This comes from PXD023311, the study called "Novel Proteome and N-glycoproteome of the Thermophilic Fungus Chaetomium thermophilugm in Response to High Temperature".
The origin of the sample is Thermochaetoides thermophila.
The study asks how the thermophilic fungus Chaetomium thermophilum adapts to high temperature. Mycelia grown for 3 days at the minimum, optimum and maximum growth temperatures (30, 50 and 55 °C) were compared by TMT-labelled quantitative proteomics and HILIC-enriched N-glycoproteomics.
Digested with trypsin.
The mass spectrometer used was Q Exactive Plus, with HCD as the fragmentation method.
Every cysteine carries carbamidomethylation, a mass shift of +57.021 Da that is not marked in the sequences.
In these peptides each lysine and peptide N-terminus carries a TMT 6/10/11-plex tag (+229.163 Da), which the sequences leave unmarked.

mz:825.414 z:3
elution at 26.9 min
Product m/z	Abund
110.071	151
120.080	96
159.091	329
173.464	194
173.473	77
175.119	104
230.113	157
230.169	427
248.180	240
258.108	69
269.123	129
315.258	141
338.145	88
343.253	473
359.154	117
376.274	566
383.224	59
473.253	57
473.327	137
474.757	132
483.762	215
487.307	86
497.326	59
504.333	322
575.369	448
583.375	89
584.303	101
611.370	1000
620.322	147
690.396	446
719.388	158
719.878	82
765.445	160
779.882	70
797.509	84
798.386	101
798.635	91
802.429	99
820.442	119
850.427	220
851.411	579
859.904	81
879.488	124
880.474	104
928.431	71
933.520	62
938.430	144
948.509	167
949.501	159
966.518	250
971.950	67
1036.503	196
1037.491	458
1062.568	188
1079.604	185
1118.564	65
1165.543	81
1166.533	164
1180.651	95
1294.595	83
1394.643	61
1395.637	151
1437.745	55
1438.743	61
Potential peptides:
* IPGNPGNSITQ(deam)EWCDAQK (90%)
Modifications: deamidation on Q11; Elemental formula: C101[13C]8H170N26[15N]2O35S; Theoretical neutral mass: 2473.2313 Da; Matched intensity: 59%; Bond coverage: 15 of 17; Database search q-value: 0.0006; Precursor neutral mass: 2473.220 Da; Order not shown by the fragments: P2-G3, P5-G6
Assignments: [(159.09, "Imm-W"), (230.17, "tag ion"), (269.12, "int. PGN"), (315.26, "a1+"), (343.25, "b1+"), (376.27, "y1+"), (487.31, "y2-NH3+"), (497.33, "b3+"), (504.33, "y2+"), (575.37, "y3+"), (583.38, "a4+"), (611.37, "b4+"), (690.40, "y4+"), (765.45, "b6+"), (798.39, "y11++"), (850.43, "y5+"), (879.49, "b7+"), (948.51, "b8-H2O+"), (949.50, "b8-NH3+"), (966.52, "b8+"), (1036.50, "y6+"), (1062.57, "b9-NH3+"), (1079.60, "b9+"), (1165.54, "y7+"), (1180.65, "b10+"), (1294.60, "y8+"), (1395.64, "y9+"), (1438.74, "b12+")]